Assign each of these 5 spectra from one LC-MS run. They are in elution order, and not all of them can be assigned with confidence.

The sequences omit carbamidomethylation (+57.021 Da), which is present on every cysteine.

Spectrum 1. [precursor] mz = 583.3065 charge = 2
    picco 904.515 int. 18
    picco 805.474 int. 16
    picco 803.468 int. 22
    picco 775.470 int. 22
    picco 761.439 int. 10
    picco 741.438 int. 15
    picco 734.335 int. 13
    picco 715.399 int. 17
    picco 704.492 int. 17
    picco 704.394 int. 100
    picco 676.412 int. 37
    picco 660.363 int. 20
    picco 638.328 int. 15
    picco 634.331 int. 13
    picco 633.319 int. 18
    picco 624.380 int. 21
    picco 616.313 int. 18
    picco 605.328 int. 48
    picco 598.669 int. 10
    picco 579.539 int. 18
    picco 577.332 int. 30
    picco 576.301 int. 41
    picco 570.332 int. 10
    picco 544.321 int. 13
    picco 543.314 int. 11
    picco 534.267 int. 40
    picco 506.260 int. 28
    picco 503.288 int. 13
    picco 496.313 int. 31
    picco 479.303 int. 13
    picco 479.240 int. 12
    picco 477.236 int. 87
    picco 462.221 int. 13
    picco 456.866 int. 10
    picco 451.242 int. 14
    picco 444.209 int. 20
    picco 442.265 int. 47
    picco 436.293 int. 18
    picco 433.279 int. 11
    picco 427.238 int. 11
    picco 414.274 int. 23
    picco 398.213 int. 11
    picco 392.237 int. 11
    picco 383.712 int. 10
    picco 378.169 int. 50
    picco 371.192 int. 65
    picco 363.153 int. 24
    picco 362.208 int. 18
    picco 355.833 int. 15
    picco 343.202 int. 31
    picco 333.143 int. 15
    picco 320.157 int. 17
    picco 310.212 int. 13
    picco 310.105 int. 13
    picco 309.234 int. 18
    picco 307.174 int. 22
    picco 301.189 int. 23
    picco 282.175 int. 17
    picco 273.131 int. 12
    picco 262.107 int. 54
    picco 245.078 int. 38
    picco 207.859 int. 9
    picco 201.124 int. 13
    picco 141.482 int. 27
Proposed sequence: VKDVYVVTDQ
Probability correct: 99%
PTMs: none; Calculated mass: 1164.6027 Da; Error: -3.6 ppm; Bonds covered: 6 of 9; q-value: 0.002; Order not fixed by the main ion series: V1-D3, D9-Q10
Peak identities: 245.078 y2-NH3, 262.107 y2, 343.202 b3, 362.208 internal VYV, 363.153 y3, 378.169 internal DVY, 414.274 a4, 442.265 b4, 444.209 y4-H2O, 462.221 y4, 477.236 internal DVYV, 506.260 internal KDVY, 577.332 a5, 605.328 b5, 704.394 b6, 775.470 a7, 803.468 b7, 904.515 b8

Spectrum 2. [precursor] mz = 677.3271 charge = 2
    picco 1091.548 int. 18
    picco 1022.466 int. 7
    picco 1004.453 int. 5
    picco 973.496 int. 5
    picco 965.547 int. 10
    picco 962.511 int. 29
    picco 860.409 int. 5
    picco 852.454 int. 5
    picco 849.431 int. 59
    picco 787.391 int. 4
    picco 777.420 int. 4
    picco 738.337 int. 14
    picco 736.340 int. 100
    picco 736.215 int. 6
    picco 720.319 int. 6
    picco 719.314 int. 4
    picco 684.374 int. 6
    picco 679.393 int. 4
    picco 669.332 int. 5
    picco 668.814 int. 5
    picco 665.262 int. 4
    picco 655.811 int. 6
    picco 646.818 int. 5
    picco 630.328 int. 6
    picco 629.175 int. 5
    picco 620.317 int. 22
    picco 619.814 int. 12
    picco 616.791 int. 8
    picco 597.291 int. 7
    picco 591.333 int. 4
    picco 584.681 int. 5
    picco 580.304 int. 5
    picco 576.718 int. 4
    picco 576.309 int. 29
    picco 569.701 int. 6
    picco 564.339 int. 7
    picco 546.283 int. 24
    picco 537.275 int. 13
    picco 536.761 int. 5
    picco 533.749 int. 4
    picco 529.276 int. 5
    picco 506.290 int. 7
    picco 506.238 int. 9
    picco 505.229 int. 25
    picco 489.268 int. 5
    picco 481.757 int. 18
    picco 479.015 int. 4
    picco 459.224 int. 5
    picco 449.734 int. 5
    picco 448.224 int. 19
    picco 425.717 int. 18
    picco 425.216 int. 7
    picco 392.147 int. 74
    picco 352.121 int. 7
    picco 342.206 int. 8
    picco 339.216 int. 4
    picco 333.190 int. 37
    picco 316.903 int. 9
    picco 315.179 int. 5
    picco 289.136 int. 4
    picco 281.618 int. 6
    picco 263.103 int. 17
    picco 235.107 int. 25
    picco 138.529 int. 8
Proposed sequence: DFELLCKDGTR
Probability correct: 99%
PTMs: only the fixed ones; Calculated mass: 1352.6395 Da; Error: +0.1 ppm; Bonds covered: 8 of 10; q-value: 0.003; Order not fixed by the main ion series: G9-R11
Peak identities: 235.107 a2, 263.103 b2, 289.136 internal CK, 315.179 y3-H2O, 333.190 y3, 392.147 b3, 425.216 y7++, 448.224 y4, 481.757 y8++, 505.229 b4, 537.275 y9-H2O++, 546.283 y9++, 576.309 y5, 619.814 y10++, 668.814 parent-NH3++, 719.314 y6-NH3, 736.340 y6, 849.431 y7, 962.511 y8, 1004.453 b8-NH3, 1091.548 y9

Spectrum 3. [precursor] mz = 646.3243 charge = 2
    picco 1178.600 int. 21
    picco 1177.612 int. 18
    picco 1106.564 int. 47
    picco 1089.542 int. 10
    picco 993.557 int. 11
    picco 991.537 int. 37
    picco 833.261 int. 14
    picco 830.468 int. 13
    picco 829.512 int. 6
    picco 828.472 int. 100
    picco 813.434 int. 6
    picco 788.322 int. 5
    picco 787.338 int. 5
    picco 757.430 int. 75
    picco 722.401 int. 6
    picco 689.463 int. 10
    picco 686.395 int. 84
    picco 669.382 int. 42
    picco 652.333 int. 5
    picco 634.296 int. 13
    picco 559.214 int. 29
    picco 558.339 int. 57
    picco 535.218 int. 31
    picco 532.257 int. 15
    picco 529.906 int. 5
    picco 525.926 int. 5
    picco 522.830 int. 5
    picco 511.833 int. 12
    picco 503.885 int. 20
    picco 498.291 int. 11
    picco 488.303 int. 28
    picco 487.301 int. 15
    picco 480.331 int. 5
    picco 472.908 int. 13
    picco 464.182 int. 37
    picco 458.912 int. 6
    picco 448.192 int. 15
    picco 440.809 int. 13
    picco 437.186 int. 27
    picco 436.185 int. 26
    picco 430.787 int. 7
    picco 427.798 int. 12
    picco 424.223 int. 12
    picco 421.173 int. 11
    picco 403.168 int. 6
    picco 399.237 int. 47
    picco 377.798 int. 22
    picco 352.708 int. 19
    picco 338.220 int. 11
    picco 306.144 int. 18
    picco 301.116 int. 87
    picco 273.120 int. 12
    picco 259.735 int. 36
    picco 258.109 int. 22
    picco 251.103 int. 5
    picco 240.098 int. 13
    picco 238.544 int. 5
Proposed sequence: [+43.0058]-AADYAAQAAQLR
Probability correct: 90%
PTMs: carbamylation on the N-terminus; Calculated mass: 1290.6317 Da; Error: +1.8 ppm; Bonds covered: 8 of 11; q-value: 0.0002; Order not fixed by the main ion series: A9-R12
Peak identities: 273.120 a3, 301.116 b3, 306.144 internal YAA, 399.237 y3-NH3, 421.173 internal ADYA, 436.185 a4, 464.182 b4, 487.301 y4, 535.218 b5, 558.339 y5, 686.395 y6, 757.430 y7, 787.338 b8-H2O, 788.322 b8-NH3, 828.472 y8, 991.537 y9, 1089.542 y10-NH3, 1106.564 y10, 1177.612 y11

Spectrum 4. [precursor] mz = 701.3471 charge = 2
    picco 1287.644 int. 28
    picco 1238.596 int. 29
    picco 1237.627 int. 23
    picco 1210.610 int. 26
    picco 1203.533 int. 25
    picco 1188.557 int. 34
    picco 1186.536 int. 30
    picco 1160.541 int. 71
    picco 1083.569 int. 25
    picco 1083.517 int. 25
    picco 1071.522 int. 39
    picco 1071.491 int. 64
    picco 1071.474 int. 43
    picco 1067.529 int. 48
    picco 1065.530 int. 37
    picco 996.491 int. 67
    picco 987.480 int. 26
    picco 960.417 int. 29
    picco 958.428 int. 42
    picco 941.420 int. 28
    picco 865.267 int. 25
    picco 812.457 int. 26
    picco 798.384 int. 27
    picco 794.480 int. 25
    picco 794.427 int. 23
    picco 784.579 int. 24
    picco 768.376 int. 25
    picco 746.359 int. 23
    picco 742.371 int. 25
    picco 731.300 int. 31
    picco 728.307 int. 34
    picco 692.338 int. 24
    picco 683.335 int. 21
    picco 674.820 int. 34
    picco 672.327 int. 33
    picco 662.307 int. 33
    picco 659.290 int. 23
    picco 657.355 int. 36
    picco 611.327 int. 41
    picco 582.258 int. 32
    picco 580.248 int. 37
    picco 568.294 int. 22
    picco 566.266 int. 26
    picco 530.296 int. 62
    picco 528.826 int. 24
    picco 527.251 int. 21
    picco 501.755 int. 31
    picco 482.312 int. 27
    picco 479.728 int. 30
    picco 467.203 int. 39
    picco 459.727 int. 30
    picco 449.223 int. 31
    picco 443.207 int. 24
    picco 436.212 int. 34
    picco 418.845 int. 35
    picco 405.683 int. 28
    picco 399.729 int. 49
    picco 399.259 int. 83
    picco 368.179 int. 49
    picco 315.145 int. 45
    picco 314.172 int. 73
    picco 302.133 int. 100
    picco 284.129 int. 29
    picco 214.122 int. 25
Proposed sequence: VVDLMVHMASK[+43.0058]E
Probability correct: 90%
PTMs: carbamylation on K11; Calculated mass: 1400.6792 Da; Error: +0.3 ppm; Bonds covered: 5 of 11; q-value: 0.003; Order not fixed by the main ion series: L4-V6, H7-A9, K11-E12
Peak identities: 302.133 y2-NH3, 314.172 b3, 657.355 b6, 692.338 parent-H2O++, 728.307 y6-NH3, 996.491 b9, 1071.491 y9-NH3, 1083.517 b10, 1203.533 y10

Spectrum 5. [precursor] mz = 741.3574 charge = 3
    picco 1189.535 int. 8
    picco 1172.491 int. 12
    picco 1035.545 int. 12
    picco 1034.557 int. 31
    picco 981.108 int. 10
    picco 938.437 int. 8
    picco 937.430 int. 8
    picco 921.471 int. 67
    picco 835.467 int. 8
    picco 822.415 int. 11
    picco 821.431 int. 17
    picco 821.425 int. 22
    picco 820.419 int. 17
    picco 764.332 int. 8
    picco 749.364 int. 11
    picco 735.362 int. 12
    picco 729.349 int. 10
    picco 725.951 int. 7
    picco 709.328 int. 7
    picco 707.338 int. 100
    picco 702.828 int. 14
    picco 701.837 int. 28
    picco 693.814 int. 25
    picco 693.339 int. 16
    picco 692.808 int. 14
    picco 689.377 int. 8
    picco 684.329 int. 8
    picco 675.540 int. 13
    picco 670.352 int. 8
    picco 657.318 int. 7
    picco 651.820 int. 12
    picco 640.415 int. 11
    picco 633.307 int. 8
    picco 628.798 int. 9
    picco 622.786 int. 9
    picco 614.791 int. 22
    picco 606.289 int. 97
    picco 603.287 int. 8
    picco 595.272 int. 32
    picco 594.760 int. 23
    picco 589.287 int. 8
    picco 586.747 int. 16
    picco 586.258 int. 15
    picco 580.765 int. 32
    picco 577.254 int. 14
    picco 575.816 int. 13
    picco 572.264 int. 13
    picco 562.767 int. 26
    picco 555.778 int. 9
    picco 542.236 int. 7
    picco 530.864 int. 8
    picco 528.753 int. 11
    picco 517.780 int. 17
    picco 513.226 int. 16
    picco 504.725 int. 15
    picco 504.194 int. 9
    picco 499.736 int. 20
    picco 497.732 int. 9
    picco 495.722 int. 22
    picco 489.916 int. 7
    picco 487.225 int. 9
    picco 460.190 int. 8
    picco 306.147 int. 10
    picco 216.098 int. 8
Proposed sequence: QSN[+0.9840]SKYAASSYLTLTGSEWK
Probability correct: 70%
Close rivals: Q[+0.9840]SNSKYAASSYLTLTGSEWK, 10%
The fragments leave the site open.
Peak identities for the leading candidate: 216.098 b2, 306.147 internal YAA, 504.725 b10-NH3++, 513.226 b10++, 517.780 y9++, 586.258 b11-NH3++, 594.760 b11++, 606.289 y5, 701.837 b13++, 707.338 y6, 709.328 b6, 735.362 parent-H2O+++, 749.364 b14-H2O++, 820.419 y7, 921.471 y8, 938.437 b9, 1034.557 y9

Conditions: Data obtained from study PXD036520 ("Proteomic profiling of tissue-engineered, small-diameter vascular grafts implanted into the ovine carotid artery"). Sampled organism(s): Ovis aries. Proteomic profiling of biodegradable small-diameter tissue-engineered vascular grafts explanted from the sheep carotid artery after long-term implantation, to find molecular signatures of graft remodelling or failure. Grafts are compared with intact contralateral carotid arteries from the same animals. The protease used was trypsin. Spectrometer: timsTOF Pro.